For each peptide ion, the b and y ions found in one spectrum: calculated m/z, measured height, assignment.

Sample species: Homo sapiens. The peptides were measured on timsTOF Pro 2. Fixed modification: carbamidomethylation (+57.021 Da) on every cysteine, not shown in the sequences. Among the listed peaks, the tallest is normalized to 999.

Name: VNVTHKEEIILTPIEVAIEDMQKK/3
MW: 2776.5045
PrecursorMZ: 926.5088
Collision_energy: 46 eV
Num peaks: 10
649.334 885 y5
778.376 171 y6
891.460 642 y7
962.498 471 y8
1050.558 599 b9
1061.566 999 y9
1252.159 571 b22 2+
1276.726 585 b11
1377.774 571 b12
1400.745 628 y12

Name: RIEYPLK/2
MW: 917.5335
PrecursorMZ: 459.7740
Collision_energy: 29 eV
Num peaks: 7
357.250 215 y3
399.235 252 b3
520.313 188 y4
562.298 999 b4
659.351 255 b5
762.440 141 y6
772.435 298 b6

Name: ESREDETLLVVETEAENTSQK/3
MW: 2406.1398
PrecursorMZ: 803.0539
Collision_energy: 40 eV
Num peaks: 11
424.175 729 b7 2+
586.793 631 b10 2+
636.328 606 b11 2+
706.337 590 y6
777.374 467 y7
847.343 410 b7
960.427 999 b8
1073.511 631 b9
1136.507 573 y10
1172.579 672 b10
1235.575 237 y11

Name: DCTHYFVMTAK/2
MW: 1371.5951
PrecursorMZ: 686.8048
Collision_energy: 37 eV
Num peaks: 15
218.150 670 y2
276.065 783 b2
450.238 908 y4
514.171 851 b4
549.307 568 y5
677.235 897 b5
696.375 590 y6
824.303 488 b6
859.438 965 y7
923.372 647 b7
996.497 318 y8
1054.412 999 b8
1097.545 624 y9
1155.460 125 b9
1226.497 159 b10

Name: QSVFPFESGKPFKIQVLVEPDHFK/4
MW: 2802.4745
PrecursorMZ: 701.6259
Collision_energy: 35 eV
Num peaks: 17
431.240 532 y3
462.235 537 b4
643.320 999 y5
726.914 414 y12 2+
772.362 360 y6
848.975 521 y14 2+
871.431 360 y7
910.491 183 b16 2+
941.533 349 y16 2+
984.515 161 y8
985.049 403 y17 2+
1049.570 365 y18 2+
1083.583 285 y9
1123.104 381 y19 2+
1171.631 403 y20 2+
1211.642 408 y10
1324.726 338 y11

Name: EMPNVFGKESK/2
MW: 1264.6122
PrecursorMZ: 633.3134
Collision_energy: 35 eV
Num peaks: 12
234.145 622 y2
261.090 999 b2
472.186 391 b4
491.282 433 y4
548.304 559 y5
571.254 349 b5
695.372 196 y6
775.344 559 b7
794.441 454 y7
908.484 377 y8
1005.536 803 y9
1136.577 126 y10

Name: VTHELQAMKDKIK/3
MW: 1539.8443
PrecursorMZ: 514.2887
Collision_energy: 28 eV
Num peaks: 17
316.211 596 y5 2+
381.731 798 y6 2+
467.225 605 b4
481.279 990 y8 2+
503.319 486 y4
580.309 917 b5
602.342 898 y10 2+
631.414 605 y5
641.335 486 b11 2+
670.871 614 y11 2+
721.395 999 y12 2+
762.454 586 y6
779.405 724 b7
833.491 266 y7
910.445 220 b8
1074.634 348 y9
1203.677 192 y10

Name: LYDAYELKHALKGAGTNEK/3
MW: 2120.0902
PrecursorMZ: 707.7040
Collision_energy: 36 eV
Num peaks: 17
463.219 357 b4
491.246 361 y4
494.775 216 y10 2+
548.267 194 y5
602.803 312 b10 2+
619.305 220 y6
676.326 462 y7
683.894 458 y13 2+
748.415 999 y14 2+
804.421 110 y8
829.947 308 y15 2+
865.465 352 y16 2+
866.457 357 b16 2+
922.979 884 y17 2+
923.478 370 b17 2+
1004.510 326 y18 2+
1125.601 379 y11

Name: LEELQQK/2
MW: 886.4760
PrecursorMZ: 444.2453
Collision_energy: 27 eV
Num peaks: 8
243.134 804 b2
275.171 474 y2
372.177 383 b3
403.230 558 y3
516.314 448 y4
645.357 999 y5
741.378 506 b6
774.399 428 y6

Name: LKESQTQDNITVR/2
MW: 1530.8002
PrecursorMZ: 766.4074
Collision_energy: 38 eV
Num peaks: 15
242.186 999 b2
586.320 940 b5
602.362 411 y5
687.367 494 b6
717.389 623 y6
815.426 505 b7
845.448 999 y7
930.453 646 b8
946.495 811 y8
1044.496 717 b9
1074.554 658 y9
1161.586 540 y10
1258.627 247 b11
1290.628 658 y11
1357.696 611 b12

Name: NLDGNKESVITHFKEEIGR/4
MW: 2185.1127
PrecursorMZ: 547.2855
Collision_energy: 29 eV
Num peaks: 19
345.224 447 y3
508.270 336 y8 2+
558.793 408 y9 2+
603.310 389 y5
615.336 447 y10 2+
642.321 154 b6
664.870 288 y11 2+
708.386 999 y12 2+
731.405 327 y6
771.363 293 b7
772.907 370 y13 2+
858.395 312 b8
878.473 596 y7
893.976 351 y15 2+
922.487 130 y16 2+
957.464 351 b9
1015.532 384 y8
1070.548 211 b10
1116.580 221 y9

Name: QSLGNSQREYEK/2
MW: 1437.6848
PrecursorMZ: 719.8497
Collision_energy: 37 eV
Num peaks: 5
568.261 459 y4
1000.481 540 b9
1110.517 810 y9
1292.587 999 b11
1310.634 432 y11

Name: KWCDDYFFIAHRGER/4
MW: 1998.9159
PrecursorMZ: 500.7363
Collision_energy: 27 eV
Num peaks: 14
327.675 756 y5 2+
363.194 808 y6 2+
419.736 591 y7 2+
475.212 408 b3
493.270 999 y8 2+
566.804 704 y9 2+
590.239 261 b4
648.336 791 y10 2+
705.266 791 b5
725.380 417 y6
763.363 730 y12 2+
868.329 539 b6
1015.398 565 b7
1162.466 78 b8

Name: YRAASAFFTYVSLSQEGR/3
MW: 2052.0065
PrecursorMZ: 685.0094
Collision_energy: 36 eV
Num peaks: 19
462.246 719 b4
489.242 363 y4
508.253 629 b9 2+
549.278 454 b5
576.274 391 y5
620.315 196 b6
689.358 999 y6
739.377 328 b13 2+
767.383 594 b7
776.390 559 y7
782.893 608 b14 2+
875.458 454 y8
911.444 503 b16 2+
914.452 908 b8
1015.500 433 b9
1038.521 419 y9
1139.569 293 y10
1178.563 440 b10
1277.631 384 b11